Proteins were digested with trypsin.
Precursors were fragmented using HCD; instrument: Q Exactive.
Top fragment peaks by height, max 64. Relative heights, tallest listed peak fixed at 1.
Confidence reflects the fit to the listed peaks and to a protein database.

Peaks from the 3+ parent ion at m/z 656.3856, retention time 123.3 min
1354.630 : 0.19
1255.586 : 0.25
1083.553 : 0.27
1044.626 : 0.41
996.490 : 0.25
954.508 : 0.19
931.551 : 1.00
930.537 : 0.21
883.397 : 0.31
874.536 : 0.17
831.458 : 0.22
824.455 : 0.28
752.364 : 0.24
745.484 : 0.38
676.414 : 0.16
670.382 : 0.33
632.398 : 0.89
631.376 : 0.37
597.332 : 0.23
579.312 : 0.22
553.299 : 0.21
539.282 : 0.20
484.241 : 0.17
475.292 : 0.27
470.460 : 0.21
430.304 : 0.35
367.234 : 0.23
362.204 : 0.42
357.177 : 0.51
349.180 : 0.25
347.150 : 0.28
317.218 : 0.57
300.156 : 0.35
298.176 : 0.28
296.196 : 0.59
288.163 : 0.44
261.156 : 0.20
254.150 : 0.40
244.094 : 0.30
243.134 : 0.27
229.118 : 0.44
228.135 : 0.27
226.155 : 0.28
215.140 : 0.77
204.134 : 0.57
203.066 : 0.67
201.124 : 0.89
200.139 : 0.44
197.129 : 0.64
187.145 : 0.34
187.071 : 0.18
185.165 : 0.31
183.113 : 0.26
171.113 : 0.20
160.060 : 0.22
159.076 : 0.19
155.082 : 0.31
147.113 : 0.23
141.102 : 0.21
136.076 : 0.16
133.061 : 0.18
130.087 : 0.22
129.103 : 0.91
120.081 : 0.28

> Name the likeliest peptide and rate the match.
ITVIDQPGVLGEITTILGK
P(correct): 0.99

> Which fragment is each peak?
931.55: y9; 129.10: y1-18; 632.40: y6; 215.14: b2; 197.13: b2-18; 296.20: b3-18; 317.22: y3; 204.13: y2; 1044.63: y10; 254.15: PGV internal; 745.48: y7; 300.16: LGE internal; 430.30: y4; 187.15: a2; 670.38: b6; 824.46: b8; 367.23: PGVL internal; 147.11: y1; 130.09: y1-17; 553.30: PGVLGE internal; 874.54: y8
Likely interfering peptide: NLEYDLIFAGR [z=2] - 228.14: b2; 357.18: b3; 676.41: y6; 954.51: y8; 1083.55: y9